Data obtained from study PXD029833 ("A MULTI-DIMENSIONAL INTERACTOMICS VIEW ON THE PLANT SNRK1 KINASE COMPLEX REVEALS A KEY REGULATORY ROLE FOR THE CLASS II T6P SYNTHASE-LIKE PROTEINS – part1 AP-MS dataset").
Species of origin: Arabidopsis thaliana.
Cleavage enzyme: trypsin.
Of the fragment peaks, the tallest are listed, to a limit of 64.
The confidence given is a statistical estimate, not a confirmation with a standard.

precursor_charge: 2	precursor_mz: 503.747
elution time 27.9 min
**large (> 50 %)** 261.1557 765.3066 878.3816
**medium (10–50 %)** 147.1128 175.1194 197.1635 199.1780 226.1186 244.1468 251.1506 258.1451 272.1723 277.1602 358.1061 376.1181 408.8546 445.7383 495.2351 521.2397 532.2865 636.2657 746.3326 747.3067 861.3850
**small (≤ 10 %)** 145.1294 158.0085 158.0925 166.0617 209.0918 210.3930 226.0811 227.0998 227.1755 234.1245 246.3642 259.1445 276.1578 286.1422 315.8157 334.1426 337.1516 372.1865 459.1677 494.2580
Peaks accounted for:
y1 147.1128
y2 261.1557
y4 521.2397
y5 636.2657
y6 765.3066
y7 878.3816
b6 746.3326
y3-H2O 372.1865
y6-H2O 747.3067
precursor-NH3 2+ 495.2351
int(EDM-H2O) 358.1061
int(EDM) 376.1181
Match: KIEDMENK
Certainty: 99%
Modifications: none
Molecular formula: C41H71N11O16S
Backbone bonds with an ion: 6 of 7